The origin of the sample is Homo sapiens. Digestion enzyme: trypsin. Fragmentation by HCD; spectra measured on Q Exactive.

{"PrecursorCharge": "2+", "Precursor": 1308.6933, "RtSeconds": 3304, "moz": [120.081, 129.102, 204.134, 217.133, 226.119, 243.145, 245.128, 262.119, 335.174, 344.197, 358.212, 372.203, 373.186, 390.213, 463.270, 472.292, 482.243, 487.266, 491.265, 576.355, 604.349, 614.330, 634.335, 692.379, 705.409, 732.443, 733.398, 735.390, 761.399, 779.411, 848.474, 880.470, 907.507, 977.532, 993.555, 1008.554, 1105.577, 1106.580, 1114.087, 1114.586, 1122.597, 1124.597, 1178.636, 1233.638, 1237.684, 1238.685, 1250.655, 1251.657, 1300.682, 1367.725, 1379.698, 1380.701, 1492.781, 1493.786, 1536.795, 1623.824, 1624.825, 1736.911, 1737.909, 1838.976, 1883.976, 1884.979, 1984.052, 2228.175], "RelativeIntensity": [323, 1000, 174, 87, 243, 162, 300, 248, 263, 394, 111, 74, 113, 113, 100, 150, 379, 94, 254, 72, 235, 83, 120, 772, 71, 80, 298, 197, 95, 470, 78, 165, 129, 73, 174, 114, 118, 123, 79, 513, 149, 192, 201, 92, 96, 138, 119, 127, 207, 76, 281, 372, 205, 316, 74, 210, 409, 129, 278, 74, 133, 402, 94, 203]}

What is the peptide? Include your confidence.
FNKPFVFLMIEQNTKSPLFMGK
Estimated probability: 0.99

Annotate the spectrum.
204.134 (y2), 335.174 (y3), 482.243 (y4), 692.379 (y6), 779.411 (y7), 907.507 (y8), 1008.554 (y9), 1122.597 (y10), 1250.655 (y11), 1379.698 (y12), 1492.781 (y13), 1623.824 (y14), 1736.911 (y15), 1883.976 (y16), 1114.087 (y19(2+)), 262.119 (b2), 390.213 (b3), 487.266 (b4), 634.335 (b5), 733.398 (b6), 880.470 (b7), 993.555 (b8), 1124.597 (b9), 1237.684 (b10), 129.102 (y1-H2O), 761.399 (y7-H2O), 1105.577 (y10-NH3), 1233.638 (y11-NH3), 372.203 (b3-H2O), 373.186 (b3-NH3), 1106.580 (b9-H2O), 705.409 (a6), 217.133 (PF-CO internal), 243.145 (NK internal), 245.128 (PF internal), 344.197 (PFV internal), 358.212 (PLF internal), 472.292 (KPFV internal), 491.265 (PFVF internal), 604.349 (PFVFL internal), 735.390 (PFVFLM internal), 120.081 (F immonium), 1238.685 (b10 iso1), 1251.657 (y11 iso1), 1380.701 (y12 iso1), 1493.786 (y13 iso1), 1624.825 (y14 iso1)

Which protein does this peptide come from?
Alpha-1-antitrypsin (SERPINA1, P01009), residues 390 to 411.

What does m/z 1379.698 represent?
m/z 1379.698 corresponds to y12, i.e. the last 12 residues (EQNTKSPLFMGK), charge 1+.

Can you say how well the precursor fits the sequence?
The expected m/z is 1308.6895, making the error +2.9 ppm.